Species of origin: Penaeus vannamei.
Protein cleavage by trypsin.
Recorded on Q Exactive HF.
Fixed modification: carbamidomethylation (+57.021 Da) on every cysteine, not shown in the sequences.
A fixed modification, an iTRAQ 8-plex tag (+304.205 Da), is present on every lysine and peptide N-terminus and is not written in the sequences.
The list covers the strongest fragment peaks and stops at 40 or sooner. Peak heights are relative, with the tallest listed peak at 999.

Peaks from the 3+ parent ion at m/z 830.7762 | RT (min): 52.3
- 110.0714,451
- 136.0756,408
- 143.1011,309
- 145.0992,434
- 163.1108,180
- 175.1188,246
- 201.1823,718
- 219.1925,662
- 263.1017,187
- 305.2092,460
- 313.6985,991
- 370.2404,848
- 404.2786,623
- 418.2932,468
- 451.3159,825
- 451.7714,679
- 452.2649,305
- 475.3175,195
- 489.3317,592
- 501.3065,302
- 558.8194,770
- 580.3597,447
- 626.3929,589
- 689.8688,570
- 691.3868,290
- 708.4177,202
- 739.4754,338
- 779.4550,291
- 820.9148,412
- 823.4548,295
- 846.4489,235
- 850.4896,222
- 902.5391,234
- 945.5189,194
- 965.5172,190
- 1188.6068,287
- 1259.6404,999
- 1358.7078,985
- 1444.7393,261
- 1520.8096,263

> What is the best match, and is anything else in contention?
LAHLYVDFDFDAAQEK - very strong

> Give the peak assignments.
y1 +K (451.3159); y2 +E (580.3597); y3 +Q (708.4177); y4 +A (779.4550); y5 +A (850.4896); y6 +D (965.5172); b1 +L (418.2932); b2 +A (489.3317); b3 +H (626.3929); b3 2+ (313.6985); b4 +L (739.4754); b4 2+ (370.2404); b5 +Y (902.5391); b5 2+ (451.7714); b6 2+ +V (501.3065); b7 2+ +D (558.8194); b9 2+ +FD (689.8688); b11 2+ +FD (820.9148); y3-NH3 (691.3868); int DF (263.1017); H immonium (110.0714); Y immonium (136.0756); whole tag (305.2092)

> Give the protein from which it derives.
Eukaryotic translation initiation factor 3 subunit E (C7M84_023789, A0A423U309), residues 295 to 310.